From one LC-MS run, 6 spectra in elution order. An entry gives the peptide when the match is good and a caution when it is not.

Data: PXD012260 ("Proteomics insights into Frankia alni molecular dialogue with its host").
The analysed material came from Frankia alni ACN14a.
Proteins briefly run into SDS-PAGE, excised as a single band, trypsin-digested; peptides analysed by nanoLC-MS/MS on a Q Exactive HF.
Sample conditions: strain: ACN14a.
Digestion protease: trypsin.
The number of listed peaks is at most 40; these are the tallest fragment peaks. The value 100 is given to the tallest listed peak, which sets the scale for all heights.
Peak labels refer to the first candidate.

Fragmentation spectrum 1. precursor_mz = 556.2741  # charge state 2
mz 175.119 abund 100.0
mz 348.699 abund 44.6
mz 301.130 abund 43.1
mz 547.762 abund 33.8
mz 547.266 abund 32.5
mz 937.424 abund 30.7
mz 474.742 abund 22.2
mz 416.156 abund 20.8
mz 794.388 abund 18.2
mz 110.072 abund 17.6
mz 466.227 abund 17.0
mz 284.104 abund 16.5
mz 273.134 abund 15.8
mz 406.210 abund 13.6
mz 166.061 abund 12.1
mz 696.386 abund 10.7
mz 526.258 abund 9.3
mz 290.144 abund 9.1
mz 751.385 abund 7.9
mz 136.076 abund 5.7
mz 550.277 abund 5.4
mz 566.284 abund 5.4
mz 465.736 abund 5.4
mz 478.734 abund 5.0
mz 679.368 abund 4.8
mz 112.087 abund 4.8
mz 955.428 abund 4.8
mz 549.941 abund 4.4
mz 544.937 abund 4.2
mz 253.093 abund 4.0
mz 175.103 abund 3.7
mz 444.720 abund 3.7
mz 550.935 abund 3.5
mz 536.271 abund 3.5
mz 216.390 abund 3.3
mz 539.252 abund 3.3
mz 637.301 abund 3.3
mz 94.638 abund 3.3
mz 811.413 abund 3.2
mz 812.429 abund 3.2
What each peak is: 175.119: y1, 290.144: y2, 696.386: y5, 348.699: y5++, 811.413: y6, 406.210: y6++, 474.742: y7++, 301.130: b2, 416.156: b3, 937.424: b7, 566.284: y4-NH3, 679.368: y5-NH3, 794.388: y6-NH3, 465.736: y7-H2O++, 466.227: y7-NH3++, 273.134: a2, 547.266: precursor-H2O++, 547.762: precursor-NH3++, 253.093: internal HD, 110.072: imm H, 112.087: imm R-NH3, 136.076: imm Y
Plausible peptides:
  YHDIHRDR | secure
Modifications: none; Formula: C47H70N18O14; Taxon: Frankia alni

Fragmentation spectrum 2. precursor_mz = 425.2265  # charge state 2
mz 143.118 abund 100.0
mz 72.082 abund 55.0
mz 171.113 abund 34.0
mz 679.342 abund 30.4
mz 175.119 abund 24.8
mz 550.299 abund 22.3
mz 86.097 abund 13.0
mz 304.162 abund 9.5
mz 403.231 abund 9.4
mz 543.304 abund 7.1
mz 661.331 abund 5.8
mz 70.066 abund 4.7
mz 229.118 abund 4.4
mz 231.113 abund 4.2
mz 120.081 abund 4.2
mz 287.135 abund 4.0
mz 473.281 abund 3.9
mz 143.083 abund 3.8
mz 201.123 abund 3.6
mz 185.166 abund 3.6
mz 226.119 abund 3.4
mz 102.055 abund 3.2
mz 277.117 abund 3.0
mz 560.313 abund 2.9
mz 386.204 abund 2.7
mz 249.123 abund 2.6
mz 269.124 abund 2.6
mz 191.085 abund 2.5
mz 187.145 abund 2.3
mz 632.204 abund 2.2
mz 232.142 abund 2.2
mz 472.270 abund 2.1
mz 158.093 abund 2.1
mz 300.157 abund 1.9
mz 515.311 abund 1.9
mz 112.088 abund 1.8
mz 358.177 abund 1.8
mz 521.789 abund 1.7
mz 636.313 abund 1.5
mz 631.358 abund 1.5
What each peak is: 175.119: y1, 304.162: y2, 403.231: y3, 550.299: y4, 679.342: y5, 171.113: b2, 300.157: b3, 158.093: y1-NH3, 287.135: y2-NH3, 386.204: y3-NH3, 661.331: y5-H2O, 143.118: a2, 201.123: internal VE-CO, 229.118: internal VE, 249.123: internal EF-CO, 277.117: internal EF, 72.082: imm V, 102.055: imm E, 112.088: imm R-NH3, 120.081: imm F
Plausible peptides:
  AVEFVER | secure
Modifications: none; Formula: C38H60N10O12; Taxon: Frankia alni

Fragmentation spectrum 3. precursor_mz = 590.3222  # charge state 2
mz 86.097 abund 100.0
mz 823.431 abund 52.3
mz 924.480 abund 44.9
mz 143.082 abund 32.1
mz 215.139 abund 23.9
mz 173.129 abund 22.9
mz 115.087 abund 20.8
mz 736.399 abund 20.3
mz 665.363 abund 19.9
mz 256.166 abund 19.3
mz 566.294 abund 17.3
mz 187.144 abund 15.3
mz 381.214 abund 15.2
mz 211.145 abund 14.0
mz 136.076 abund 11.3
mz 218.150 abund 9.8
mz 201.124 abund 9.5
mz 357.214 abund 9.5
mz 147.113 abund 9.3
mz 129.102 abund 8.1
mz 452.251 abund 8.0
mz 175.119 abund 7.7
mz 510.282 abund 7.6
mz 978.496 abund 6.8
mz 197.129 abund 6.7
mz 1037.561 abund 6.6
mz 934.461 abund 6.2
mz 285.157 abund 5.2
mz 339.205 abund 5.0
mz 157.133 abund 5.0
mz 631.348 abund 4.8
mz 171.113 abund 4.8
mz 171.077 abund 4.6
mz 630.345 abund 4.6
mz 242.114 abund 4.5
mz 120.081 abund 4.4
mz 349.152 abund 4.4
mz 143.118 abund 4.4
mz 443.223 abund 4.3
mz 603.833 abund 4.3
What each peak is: 147.113: y1, 218.150: y2, 381.214: y3, 452.251: y4, 566.294: y5, 665.363: y6, 736.399: y7, 823.431: y8, 924.480: y9, 1037.561: y10, 143.082: b2, 256.166: b3, 357.214: b4, 129.102: y1-H2O, 201.124: y2-NH3, 510.282: y10-H2O++, 339.205: b4-H2O, 115.087: a2, 143.118: internal AV-CO, 171.113: internal AV, 187.144: internal LT-CO, 197.129: internal LT-H2O, 215.139: internal LT, 285.157: internal AVN, 349.152: internal NAY, 86.097: imm L/I, 136.076: imm Y
Plausible peptides:
  AALTSAVNAYAK | secure
Modifications: none; Formula: C52H86N14O17; Taxon: Frankia alni

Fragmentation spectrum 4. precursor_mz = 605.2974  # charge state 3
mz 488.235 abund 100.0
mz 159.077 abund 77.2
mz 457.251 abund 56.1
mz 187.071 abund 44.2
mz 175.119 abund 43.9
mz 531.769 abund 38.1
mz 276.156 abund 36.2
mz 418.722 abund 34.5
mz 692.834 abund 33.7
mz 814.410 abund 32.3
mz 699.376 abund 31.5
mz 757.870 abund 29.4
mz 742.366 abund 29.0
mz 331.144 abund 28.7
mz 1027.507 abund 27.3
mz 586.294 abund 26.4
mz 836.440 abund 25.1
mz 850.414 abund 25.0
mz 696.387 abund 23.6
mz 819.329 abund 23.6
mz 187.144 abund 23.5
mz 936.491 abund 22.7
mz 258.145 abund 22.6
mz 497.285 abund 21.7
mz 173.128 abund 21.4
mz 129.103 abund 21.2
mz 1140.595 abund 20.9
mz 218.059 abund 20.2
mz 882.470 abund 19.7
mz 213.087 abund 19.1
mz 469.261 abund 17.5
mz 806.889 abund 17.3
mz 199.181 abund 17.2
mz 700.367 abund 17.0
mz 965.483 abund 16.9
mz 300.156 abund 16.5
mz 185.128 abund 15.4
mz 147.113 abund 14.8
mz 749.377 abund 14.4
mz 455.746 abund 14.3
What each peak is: 147.113: y1, 276.156: y2, 488.235: y4, 819.329: y7, 757.870: y13++, 814.410: y14++, 187.071: b2, 300.156: b3, 882.470: b8, 129.103: y1-H2O, 258.145: y2-H2O, 159.077: a2
Plausible peptides:
  DALIRPESLTDDPDEK | probable
Modifications: none; Formula: C76H124N20O31; Taxon: Frankia alni

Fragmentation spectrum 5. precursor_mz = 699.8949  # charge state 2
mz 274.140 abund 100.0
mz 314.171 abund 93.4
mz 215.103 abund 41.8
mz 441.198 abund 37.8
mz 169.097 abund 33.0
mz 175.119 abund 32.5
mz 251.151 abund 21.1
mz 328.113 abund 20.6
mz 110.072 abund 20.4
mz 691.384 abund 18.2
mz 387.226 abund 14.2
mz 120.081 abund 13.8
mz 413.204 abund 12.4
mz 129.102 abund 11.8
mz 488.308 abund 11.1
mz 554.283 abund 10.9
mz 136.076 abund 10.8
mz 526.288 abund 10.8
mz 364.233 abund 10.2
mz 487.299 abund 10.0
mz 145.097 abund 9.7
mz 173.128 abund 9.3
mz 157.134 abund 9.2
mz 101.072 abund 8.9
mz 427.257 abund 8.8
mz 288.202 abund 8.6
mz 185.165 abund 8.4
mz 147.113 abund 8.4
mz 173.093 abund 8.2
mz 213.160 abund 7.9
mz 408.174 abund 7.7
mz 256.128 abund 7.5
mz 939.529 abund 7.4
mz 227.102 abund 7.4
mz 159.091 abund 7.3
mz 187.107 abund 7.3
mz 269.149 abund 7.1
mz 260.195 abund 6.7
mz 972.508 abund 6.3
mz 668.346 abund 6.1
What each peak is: 175.119: y1, 939.529: b8, 691.384: precursor-NH3++, 101.072: imm Q, 159.091: imm W
Plausible peptides:
  RVLAQELEWVR | uncertain

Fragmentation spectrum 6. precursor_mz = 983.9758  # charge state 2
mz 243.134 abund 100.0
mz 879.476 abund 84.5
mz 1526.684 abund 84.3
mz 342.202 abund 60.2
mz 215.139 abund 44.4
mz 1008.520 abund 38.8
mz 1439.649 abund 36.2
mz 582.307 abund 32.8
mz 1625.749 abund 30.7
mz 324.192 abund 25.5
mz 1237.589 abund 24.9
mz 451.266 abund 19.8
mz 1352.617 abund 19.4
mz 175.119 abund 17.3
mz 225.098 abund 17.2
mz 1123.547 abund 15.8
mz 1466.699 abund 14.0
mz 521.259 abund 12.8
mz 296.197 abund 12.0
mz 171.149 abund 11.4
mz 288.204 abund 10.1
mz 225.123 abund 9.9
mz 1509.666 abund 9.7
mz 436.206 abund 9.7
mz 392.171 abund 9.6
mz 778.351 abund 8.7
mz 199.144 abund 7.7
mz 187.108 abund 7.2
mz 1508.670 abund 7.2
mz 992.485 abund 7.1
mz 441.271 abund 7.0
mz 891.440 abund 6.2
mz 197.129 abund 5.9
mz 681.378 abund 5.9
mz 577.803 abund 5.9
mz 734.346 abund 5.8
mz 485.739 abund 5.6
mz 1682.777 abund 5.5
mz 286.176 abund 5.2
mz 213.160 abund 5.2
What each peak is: 175.119: y1, 288.204: y2, 451.266: y3, 582.307: y4, 681.378: y5, 879.476: y7, 1008.520: y8, 1123.547: y9, 1237.589: y10, 1352.617: y11, 1439.649: y12, 1526.684: y13, 1625.749: y14, 243.134: b2, 342.202: b3, 441.271: b4, 1508.670: y13-H2O, 1509.666: y13-NH3, 225.123: b2-H2O, 324.192: b3-H2O, 215.139: a2, 171.149: internal VV-CO, 187.108: internal VS, 199.144: internal VV, 213.160: internal LV, 286.176: internal VVS
Plausible peptides:
  ELVVSSDNDEPTVMYLR | secure
Modifications: none; Formula: C84H135N21O31S; Taxon: Frankia alni
Further peaks fit a co-eluting peptide: HSPESPVHVALIDTPETFTITVADC[Carbamidomethyl]GR [z=3] - 225.098: b2, 392.171: y3, 734.346: b7, 778.351: y7, 891.440: y8, 992.485: y9, 1466.699: y13, 1682.777: y15